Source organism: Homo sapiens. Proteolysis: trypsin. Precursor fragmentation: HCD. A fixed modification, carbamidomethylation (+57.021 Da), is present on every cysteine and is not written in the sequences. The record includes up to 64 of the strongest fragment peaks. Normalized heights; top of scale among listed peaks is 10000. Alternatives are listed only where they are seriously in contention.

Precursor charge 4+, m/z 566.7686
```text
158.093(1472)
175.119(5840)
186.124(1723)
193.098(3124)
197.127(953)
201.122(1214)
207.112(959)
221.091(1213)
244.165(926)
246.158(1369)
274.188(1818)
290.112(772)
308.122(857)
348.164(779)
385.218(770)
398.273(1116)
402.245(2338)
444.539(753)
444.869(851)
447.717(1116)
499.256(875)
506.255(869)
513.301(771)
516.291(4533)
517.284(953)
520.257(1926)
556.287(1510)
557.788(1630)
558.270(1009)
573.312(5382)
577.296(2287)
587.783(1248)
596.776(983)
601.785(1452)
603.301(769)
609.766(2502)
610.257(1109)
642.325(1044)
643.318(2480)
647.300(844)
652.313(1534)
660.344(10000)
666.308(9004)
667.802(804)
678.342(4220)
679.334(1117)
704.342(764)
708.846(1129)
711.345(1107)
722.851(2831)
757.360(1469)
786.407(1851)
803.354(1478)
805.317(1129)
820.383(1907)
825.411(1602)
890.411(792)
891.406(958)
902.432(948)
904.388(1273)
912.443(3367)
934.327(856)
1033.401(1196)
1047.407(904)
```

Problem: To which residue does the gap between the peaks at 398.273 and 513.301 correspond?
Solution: With a residue mass of 115.027, aspartate (D) matches the gap of 115.028.

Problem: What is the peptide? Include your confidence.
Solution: IGKVDCTQHYELCSGNQVR (99%)

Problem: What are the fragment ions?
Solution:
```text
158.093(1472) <y1-NH3>
175.119(5840) <y1>
186.124(1723) <int GK>
193.098(3124) <?>
197.127(953) <?>
201.122(1214) <?>
207.112(959) <?>
221.091(1213) <?>
244.165(926) <?>
246.158(1369) <?>
274.188(1818) <y2>
290.112(772) <?>
308.122(857) <?>
348.164(779) <?>
385.218(770) <y3-NH3>
398.273(1116) <b4>
402.245(2338) <y3>
444.539(753) <b11+++>
444.869(851) <?>
447.717(1116) <?>
499.256(875) <y4-NH3>
506.255(869) <?>
513.301(771) <b5>
516.291(4533) <y4>
517.284(953) <?>
520.257(1926) <b9++>
556.287(1510) <y5-NH3>
557.788(1630) <?>
558.270(1009) <?>
573.312(5382) <y5>
577.296(2287) <?>
587.783(1248) <?>
596.776(983) <?>
601.785(1452) <b10++>
603.301(769) <?>
609.766(2502) <?>
610.257(1109) <?>
642.325(1044) <y6-H2O>
643.318(2480) <y6-NH3>
647.300(844) <?>
652.313(1534) <?>
660.344(10000) <y6>
666.308(9004) <b11++>
667.802(804) <?>
678.342(4220) <?>
679.334(1117) <?>
704.342(764) <?>
708.846(1129) <?>
711.345(1107) <?>
722.851(2831) <b12++>
757.360(1469) <b7-NH3>
786.407(1851) <?>
803.354(1478) <y7-NH3>
805.317(1129) <?>
820.383(1907) <y7>
825.411(1602) <?>
890.411(792) <?>
891.406(958) <?>
902.432(948) <b8>
904.388(1273) <?>
912.443(3367) <?>
934.327(856) <?>
1033.401(1196) <?>
1047.407(904) <?>
```
Likely co-fragmented peptide: GYSFTTTAER (2+), giving b2 221.09, y5 577.30, y6 678.34, y7 825.41, y8 912.44